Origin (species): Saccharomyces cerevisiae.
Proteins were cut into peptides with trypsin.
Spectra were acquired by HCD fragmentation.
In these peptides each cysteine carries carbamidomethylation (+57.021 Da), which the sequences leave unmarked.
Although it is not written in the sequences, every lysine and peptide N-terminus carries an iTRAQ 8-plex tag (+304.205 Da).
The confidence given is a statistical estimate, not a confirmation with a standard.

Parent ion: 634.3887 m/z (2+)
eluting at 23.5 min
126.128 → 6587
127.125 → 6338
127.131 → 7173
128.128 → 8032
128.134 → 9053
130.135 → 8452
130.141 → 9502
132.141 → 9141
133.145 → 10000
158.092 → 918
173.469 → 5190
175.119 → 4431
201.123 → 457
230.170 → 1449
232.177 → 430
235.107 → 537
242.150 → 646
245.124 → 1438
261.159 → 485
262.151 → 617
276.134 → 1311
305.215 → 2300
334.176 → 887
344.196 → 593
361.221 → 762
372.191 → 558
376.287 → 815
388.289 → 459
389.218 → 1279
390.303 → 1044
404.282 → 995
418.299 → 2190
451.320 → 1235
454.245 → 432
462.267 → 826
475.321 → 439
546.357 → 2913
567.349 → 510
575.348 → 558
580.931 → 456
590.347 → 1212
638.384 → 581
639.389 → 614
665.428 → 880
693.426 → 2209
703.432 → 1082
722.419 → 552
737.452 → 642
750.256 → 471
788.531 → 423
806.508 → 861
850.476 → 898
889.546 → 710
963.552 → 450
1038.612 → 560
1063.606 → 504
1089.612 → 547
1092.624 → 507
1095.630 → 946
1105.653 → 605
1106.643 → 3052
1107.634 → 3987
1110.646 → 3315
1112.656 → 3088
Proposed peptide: LQFITVSR
Match probability: 99%
Modified residues: only the fixed ones
Molecular formula: C51[13C]7H98N15[15N]O15
Theoretical neutral mass: 1266.7603 Da
Matched intensity: 18%
Cleavages seen: 7 of 7
Protein: Pro-apoptotic serine protease NMA111 (NMA111, P53920)
Protein's organism: Saccharomyces cerevisiae
Residues whose order the peaks leave open: none
Assignments:
158.092: y(1)-NH3
175.119: y(1)
245.124: y(2)-NH3
262.151: y(2)
305.215: intact tag
344.196: y(3)-NH3
361.221: y(3)
390.303: a(1)
418.299: b(1)
462.267: y(4)
546.357: b(2)
575.348: y(5)
665.428: a(3)
693.426: b(3)
722.419: y(6)
806.508: b(4)
850.476: y(7)
889.546: b(5)-H2O